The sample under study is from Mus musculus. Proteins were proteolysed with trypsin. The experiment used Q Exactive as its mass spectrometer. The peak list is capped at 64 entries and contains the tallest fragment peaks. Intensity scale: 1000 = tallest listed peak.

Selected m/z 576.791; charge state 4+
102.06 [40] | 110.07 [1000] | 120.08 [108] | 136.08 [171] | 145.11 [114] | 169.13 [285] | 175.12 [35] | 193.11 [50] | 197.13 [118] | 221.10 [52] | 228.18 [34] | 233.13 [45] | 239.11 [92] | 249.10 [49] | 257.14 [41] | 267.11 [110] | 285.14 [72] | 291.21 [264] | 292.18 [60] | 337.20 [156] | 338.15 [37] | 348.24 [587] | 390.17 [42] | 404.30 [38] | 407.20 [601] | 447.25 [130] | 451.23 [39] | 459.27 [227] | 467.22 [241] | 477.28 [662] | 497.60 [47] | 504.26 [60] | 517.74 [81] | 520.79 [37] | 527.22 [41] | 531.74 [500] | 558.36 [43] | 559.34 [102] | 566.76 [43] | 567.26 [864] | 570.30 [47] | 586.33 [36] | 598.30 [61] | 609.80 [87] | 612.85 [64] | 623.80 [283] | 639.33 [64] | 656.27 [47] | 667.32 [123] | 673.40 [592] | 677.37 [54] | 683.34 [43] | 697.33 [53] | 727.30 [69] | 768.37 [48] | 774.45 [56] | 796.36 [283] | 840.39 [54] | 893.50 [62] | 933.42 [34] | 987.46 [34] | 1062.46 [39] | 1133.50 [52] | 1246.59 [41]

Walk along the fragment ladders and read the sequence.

The precursor ion (m/z 576.791, charge 4+) has a neutral mass of 2303.135 Da.

From a start of water plus a proton (19.018), the y ions read from the C-terminal end:
y1 291.21: +272.19 = K(+144.10)
y2 348.24: +57.03 = G
y3 477.28: +129.04 = E
y5 673.40: +196.12 = a gap that may be P + V (this step gives no order)
y6 774.45: +101.05 = T
Intact peptide (MH+) less the final y ion: 1529.69 = residues not identified by this step

Take a proton (1.007) as the start and read the b series from the N-terminus:
b1 292.18: +291.17 = F with the terminal +144.10
b2 407.20: +115.02 = D
b3 504.26: +97.06 = P
b4 667.32: +163.06 = Y
b5 796.36: +129.04 = E
b6 933.42: +137.06 = H
b7 1062.46: +129.04 = E
b8 1133.50: +71.04 = A
b9 1246.59: +113.09 = L/I

From b 1246.59, y 774.45 and the neutral mass: 284.11 = a gap that may be F + H, or H + M(+15.99) (this step gives no order)

Partial sequence: (itraq4)-FDPYEHEAL[284.11]T[196.12]EGK(itraq4). Read L as L or I.

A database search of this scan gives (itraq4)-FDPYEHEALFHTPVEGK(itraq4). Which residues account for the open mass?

- FH: calculated 284.127, observed 284.11
- PV: calculated 196.121, observed 196.12
Its calculated mass is 2303.147 Da, and the precursor gives 2303.135.

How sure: firm, 99%
Assigned peaks: {"291.21": "y1", "348.24": "y2", "477.28": "y3", "673.40": "y5", "337.20": "y5(2+)", "774.45": "y6", "586.33": "y9(2+)", "292.18": "b1", "407.20": "b2", "504.26": "b3", "667.32": "b4", "796.36": "b5", "933.42": "b6", "467.22": "b6(2+)", "1062.46": "b7", "531.74": "b7(2+)", "1133.50": "b8", "567.26": "b8(2+)", "1246.59": "b9", "623.80": "b9(2+)", "697.33": "b10(2+)", "459.27": "y3-18", "893.50": "y7-18", "447.25": "y7-18(2+)", "520.79": "y8-18(2+)", "612.85": "y10-18(2+)", "677.37": "y11-18(2+)", "639.33": "a4", "768.37": "a5", "169.13": "int PV-28", "197.13": "int PV", "221.10": "int HT-18", "239.11": "int HT", "249.10": "int EH-18", "257.14": "int FH-28", "267.11": "int EH", "285.14": "int FH", "338.15": "int HEA", "390.17": "int PYE", "451.23": "int HEAL", "527.22": "int PYEH", "656.27": "int PYEHE", "727.30": "int PYEHEA", "102.06": "immonium E", "110.07": "immonium H", "120.08": "immonium F", "136.08": "immonium Y", "145.11": "whole tag"}